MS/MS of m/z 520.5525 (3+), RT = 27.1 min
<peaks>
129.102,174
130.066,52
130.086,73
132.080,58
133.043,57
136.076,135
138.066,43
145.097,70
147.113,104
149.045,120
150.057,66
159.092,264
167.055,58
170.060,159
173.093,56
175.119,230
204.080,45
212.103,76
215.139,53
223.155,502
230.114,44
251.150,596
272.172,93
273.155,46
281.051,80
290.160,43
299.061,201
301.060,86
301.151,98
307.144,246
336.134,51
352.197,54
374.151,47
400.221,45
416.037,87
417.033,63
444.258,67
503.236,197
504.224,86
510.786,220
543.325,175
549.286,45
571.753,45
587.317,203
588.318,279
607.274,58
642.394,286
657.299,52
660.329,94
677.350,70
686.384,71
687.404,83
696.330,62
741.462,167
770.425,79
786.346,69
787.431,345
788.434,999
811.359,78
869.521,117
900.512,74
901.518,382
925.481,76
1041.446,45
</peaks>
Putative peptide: WC(+57.02)ATTEDYDRDK - fairly confident, 90%
PTMs: carbamidomethylation on C2
Chemical formula: C65H94N18O25S
Error: -0.1 ppm
Intensity explained: 12%
Backbone bonds with an ion: 6 of 11
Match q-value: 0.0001
Order not fixed by the main ion series: W1-C2, T5-E6, Y8-D11
Ion assignments: 129.10 y1-18, 130.09 y1-17, 133.04 imm(C(cam)), 136.08 imm(Y), 147.11 y1, 159.09 imm(W), 571.75 y9^2, 607.27 y10^2, 696.33 y5, 811.36 y6, 1041.45 y8
Apparently also in the isolation window: ATGAVVVTPAR/2 at m/z 521.31, with 173.09 b2, 175.12 y1, 230.11 b3, 301.15 b4, 400.22 b5, 444.26 y4, 543.33 y5, 642.39 y6, 741.46 y7, 869.52 y9

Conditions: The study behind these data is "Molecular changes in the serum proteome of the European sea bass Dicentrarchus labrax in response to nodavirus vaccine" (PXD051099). The sample was sourced from Dicentrarchus labrax. The sample: material: blood serum. The sample was digested using trypsin. Note that the instrument was Orbitrap Exploris 480.